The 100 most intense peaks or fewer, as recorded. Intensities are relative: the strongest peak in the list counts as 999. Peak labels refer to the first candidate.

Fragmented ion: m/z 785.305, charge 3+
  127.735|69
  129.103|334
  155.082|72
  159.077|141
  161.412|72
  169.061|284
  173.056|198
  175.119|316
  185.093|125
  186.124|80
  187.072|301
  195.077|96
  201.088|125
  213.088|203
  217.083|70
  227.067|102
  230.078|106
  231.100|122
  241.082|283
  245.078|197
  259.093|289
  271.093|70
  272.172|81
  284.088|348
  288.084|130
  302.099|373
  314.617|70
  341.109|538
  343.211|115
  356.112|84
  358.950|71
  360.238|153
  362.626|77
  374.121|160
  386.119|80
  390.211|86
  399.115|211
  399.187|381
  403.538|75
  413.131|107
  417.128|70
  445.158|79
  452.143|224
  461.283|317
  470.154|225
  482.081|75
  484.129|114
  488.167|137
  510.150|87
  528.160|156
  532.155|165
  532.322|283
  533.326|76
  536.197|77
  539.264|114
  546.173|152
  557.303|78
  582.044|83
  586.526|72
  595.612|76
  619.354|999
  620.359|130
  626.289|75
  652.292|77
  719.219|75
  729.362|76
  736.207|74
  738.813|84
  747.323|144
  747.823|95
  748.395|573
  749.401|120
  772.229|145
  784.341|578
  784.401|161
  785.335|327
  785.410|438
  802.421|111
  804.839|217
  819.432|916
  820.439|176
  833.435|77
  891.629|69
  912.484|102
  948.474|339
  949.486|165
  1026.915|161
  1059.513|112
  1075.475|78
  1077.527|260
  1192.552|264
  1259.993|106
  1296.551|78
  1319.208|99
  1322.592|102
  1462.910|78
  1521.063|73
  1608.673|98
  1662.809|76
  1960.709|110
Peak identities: 175.119: y1 +R, 360.238: y3 +GK, 461.283: y4 +T, 532.322: y5 +A, 619.354: y6 +S, 748.395: y7 +E, 819.432: y8 +A, 948.474: y9 +E, 1077.527: y10 +E, 539.264: y10^2, 1192.552: y11 +D, 747.323: y14^2 +GDE, 1608.673: y15 +D, 804.839: y15^2, 1026.915: y19^2, 187.072: b2 +EG, 302.099: b3 +D, 488.167: b5 +GE, 343.211: y3-17, 1059.513: y10-18, 652.292: y12-18^2, 738.813: y14-17^2, 169.061: b2-18, 284.088: b3-18, 341.109: b4-18, 470.154: b5-18, 159.077: a2, 173.056: int(GD), 186.124: int(GK), 201.088: int(EA), 217.083: int(ES), 227.067: int(ED-18), 230.078: int(GDG), 231.100: int(EE-28), 241.082: int(EE-18), 245.078: int(ED), 259.093: int(EE), 288.084: int(DGD), 356.112: int(EED-18), 374.121: int(EED), 417.128: int(EDGD), 445.158: int(GEEE), 533.326: y5 isotope, 620.359: y6 isotope, 747.823: y14^2 isotope, 749.401: y7 isotope, 820.439: y8 isotope, 949.486: y9 isotope
Sequence: EGDGEEEDGDEDEEAESATGKR (99%)
Chemical formula: C89H136N26O49
Protein match: Prothymosin alpha (PTMA, P06454)
Protein positions: 69-90
Taxon: Homo sapiens

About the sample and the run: Sample from Homo sapiens. Ion dissociation was performed by HCD.